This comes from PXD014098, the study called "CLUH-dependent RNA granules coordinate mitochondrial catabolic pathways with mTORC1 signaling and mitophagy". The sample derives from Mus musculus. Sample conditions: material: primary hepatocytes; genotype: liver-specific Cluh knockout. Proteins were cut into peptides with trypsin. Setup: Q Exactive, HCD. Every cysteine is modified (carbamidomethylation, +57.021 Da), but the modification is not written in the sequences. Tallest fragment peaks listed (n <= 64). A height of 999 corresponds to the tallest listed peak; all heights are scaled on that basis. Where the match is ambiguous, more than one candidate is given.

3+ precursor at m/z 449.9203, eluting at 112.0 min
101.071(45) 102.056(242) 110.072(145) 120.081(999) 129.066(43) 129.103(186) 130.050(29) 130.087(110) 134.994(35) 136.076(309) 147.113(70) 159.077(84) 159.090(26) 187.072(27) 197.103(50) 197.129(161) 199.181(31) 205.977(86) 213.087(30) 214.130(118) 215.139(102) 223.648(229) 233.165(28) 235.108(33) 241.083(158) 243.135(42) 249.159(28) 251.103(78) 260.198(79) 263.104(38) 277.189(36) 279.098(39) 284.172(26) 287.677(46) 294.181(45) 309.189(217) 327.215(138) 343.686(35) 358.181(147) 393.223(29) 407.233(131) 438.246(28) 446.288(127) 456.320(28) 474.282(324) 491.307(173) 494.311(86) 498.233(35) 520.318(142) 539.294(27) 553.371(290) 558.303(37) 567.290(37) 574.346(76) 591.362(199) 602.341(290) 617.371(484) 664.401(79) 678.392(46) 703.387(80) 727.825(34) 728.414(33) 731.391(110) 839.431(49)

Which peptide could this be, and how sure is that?
1. GRLFQEPLM(+15.99)LK, probability 0.99

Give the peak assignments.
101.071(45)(Q immonium) 102.056(242)(E immonium) 110.072(145)(unassigned) 120.081(999)(F immonium) 129.066(43)(unassigned) 129.103(186)(y1-H2O) 130.050(29)(unassigned) 130.087(110)(y1-NH3) 134.994(35)(unassigned) 136.076(309)(unassigned) 147.113(70)(y1) 159.077(84)(unassigned) 159.090(26)(unassigned) 187.072(27)(unassigned) 197.103(50)(b2-NH3) 197.129(161)(unassigned) 199.181(31)(unassigned) 205.977(86)(unassigned) 213.087(30)(unassigned) 214.130(118)(b2) 215.139(102)(unassigned) 223.648(229)(unassigned) 233.165(28)(unassigned) 235.108(33)(unassigned) 241.083(158)(unassigned) 243.135(42)(unassigned) 249.159(28)(unassigned) 251.103(78)(unassigned) 260.198(79)(y2) 263.104(38)(unassigned) 277.189(36)(y5-CH4SO++) 279.098(39)(unassigned) 284.172(26)(unassigned) 287.677(46)(unassigned) 294.181(45)(unassigned) 309.189(217)(y5++) 327.215(138)(b3) 343.686(35)(unassigned) 358.181(147)(PLM(+15.99) internal) 393.223(29)(unassigned) 407.233(131)(y3) 438.246(28)(unassigned) 446.288(127)(a4) 456.320(28)(y4-CH4SO) 474.282(324)(b4) 491.307(173)(unassigned) 494.311(86)(unassigned) 498.233(35)(unassigned) 520.318(142)(y4) 539.294(27)(unassigned) 553.371(290)(y5-CH4SO) 558.303(37)(unassigned) 567.290(37)(unassigned) 574.346(76)(a5) 591.362(199)(unassigned) 602.341(290)(b5) 617.371(484)(y5) 664.401(79)(unassigned) 678.392(46)(unassigned) 703.387(80)(a6) 727.825(34)(unassigned) 728.414(33)(unassigned) 731.391(110)(b6) 839.431(49)(unassigned)

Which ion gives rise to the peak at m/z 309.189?
m/z 309.189 is assigned as y5++, that is, the last 5 residues (PLMLK), charge 2+.

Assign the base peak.
The m/z 120.081 peak is F immonium, meaning the immonium ion of phenylalanine.

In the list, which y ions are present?
y1, y2, y3, y4 and y5.

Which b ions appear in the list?
b2, b3, b4, b5 and b6.